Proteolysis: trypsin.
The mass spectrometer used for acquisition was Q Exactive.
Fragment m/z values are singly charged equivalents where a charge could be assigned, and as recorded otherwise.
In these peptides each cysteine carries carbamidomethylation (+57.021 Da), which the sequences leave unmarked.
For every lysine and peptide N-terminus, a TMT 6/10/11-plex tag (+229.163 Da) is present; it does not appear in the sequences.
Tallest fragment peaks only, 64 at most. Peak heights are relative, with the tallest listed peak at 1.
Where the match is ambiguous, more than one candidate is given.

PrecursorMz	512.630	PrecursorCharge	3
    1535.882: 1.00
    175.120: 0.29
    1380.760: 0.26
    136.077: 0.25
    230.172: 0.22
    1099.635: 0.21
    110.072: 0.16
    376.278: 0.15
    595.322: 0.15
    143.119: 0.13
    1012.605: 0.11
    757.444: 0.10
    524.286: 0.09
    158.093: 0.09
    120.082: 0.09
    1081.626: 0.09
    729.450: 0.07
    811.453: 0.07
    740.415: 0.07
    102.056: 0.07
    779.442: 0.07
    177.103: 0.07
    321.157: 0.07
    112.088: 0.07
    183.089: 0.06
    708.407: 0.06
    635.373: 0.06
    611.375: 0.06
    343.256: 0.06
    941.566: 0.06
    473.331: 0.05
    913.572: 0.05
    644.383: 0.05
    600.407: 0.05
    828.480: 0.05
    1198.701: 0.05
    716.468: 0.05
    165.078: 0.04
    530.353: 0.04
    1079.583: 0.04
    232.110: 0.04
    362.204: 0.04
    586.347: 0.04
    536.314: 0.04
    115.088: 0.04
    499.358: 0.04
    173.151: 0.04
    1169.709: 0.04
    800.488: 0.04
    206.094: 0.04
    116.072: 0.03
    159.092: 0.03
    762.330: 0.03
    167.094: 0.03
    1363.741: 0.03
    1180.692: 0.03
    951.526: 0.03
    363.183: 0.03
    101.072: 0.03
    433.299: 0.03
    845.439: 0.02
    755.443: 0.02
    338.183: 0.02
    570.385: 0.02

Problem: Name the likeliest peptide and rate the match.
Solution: LREEALASVYR
Estimated confidence: 99%

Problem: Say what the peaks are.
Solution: 102.056 = Imm-E | 112.088 = Imm-R-NH3 | 136.077 = Imm-Y | 158.093 = y1-NH3+ | 175.120 = y1+ | 230.172 = tag ion | 321.157 = y2-NH3+ | 338.183 = y2+ | 343.256 = b1+ | 499.358 = b2+ | 524.286 = y4+ | 595.322 = y5+ | 600.407 = a3+ | 611.375 = b3-NH3+ | 708.407 = y6+ | 729.450 = a4+ | 740.415 = b4-NH3+ | 757.444 = b4+ | 779.442 = y7+ | 800.488 = a5+ | 811.453 = b5-NH3+ | 828.480 = b5+ | 913.572 = a6+ | 941.566 = b6+ | 1012.605 = b7+ | 1081.626 = b8-H2O+ | 1099.635 = b8+ | 1180.692 = b9-H2O+ | 1198.701 = b9+ | 1535.882 = precursor+